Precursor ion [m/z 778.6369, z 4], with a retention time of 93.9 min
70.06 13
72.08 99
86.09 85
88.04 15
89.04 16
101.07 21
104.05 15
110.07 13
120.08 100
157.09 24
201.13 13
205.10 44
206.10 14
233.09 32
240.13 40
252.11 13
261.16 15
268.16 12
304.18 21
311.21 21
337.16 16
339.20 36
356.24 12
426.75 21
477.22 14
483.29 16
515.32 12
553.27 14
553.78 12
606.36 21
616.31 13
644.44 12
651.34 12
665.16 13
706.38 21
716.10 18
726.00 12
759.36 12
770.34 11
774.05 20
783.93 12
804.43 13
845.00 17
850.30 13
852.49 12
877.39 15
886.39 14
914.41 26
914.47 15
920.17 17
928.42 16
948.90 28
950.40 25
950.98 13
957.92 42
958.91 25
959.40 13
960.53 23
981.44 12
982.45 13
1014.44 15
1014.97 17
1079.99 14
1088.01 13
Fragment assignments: none
Sequence: unidentified
Measured neutral mass: 3110.518 Da

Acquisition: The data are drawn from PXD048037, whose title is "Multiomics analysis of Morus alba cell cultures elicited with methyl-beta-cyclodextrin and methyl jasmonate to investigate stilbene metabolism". The biological source of the sample is Morus alba. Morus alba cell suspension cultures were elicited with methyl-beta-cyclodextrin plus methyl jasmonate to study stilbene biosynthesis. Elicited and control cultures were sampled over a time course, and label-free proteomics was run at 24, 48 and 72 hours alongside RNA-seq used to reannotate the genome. Recorded for this sample: material: suspension culture cells; extract: total protein, phenol extraction, tryptic digest. The enzyme used for digestion was trypsin. Precursors were fragmented using CID; instrument: 6550 iFunnel Q-TOF LC/MS.